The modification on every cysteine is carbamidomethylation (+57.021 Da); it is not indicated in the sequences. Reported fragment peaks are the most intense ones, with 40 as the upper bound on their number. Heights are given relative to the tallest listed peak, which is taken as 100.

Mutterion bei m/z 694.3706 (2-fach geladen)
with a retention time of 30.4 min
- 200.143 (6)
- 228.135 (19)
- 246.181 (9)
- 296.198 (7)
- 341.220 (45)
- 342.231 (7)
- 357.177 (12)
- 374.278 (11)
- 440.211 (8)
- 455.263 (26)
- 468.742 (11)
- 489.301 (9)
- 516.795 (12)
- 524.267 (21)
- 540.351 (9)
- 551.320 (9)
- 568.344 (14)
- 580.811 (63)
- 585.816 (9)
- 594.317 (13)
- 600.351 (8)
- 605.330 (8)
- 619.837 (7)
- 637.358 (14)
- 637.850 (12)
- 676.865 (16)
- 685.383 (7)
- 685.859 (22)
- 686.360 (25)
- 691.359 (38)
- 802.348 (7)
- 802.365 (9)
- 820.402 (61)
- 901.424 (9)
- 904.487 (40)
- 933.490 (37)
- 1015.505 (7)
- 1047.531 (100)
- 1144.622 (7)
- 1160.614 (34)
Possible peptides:
#1 NLINIESDDKVK	0.99
Molecular formula: C59H102N16O22
Explained intensity: 74%
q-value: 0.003
Neutral mass: 1386.727 Da
Assigned peaks:
246.181,y2
374.278,y3
489.301,y4
691.359,y6
820.402,y7
933.490,y8
1047.531,y9
524.267,y9²⁺
1160.614,y10
580.811,y10²⁺
637.358,y11²⁺
228.135,b2
341.220,b3
455.263,b4
568.344,b5
551.320,b5-NH3
200.143,a2
540.351,a5
685.859,precursor-NH3²⁺
357.177,int. NIE
686.360,precursor-NH3²⁺ 13C

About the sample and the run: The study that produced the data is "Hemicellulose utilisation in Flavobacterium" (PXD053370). The sample under study is from Flavobacterium sp. F52. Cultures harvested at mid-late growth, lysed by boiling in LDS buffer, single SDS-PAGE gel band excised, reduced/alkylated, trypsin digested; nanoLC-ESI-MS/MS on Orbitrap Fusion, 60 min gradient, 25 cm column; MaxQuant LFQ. Recorded for this sample: strain: DSM2064 (UW101); material: whole cells; medium: minimal A medium with glucose. Proteins were digested with trypsin. The peptides were measured on Orbitrap Fusion.